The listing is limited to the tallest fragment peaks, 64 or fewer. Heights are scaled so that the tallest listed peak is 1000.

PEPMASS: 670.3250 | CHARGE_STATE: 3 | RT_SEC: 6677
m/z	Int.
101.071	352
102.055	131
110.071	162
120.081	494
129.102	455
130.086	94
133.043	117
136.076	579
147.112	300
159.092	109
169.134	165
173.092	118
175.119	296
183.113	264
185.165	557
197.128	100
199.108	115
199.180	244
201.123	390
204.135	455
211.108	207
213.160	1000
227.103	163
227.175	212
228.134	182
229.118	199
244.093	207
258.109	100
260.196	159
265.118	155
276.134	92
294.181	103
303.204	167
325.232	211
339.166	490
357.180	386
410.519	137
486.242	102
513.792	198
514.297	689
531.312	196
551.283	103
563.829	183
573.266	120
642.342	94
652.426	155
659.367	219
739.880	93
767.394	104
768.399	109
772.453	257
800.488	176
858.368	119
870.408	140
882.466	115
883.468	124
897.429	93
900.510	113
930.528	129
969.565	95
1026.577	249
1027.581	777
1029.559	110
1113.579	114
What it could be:
1. EVQFSC[+57.0215]TQEQLQDLVGK | 99%
Molecular formula: C85H137N23O31S; Theoretical neutral mass: 2007.9572 Da; Bond coverage: 10 of 16; Source protein: COMM domain-containing protein 3 (DPMN_062474, A0A9D4C9Y1); Protein positions: 165-181
Explained peaks: 147.112: y1, 204.135: y2, 303.204: y3, 531.312: y5, 659.367: y6, 772.453: y7, 900.510: y8, 1029.559: y9, 229.118: b2, 357.180: b3, 129.102: y1-H2O, 130.086: y1-NH3, 642.342: y6-NH3, 211.108: b2-H2O, 339.166: b3-H2O, 486.242: b4-H2O, 573.266: b5-H2O, 102.055: a1, 201.123: a2, 101.071: imm. Q, 120.081: imm. F, 133.043: imm. C(cam)

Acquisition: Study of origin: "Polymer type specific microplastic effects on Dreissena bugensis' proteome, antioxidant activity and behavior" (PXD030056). Species sampled: Dreissena rostriformis bugensis. Experimental condition: material: digestive gland. Enzyme: trypsin. These spectra were measured on Q Exactive HF-X.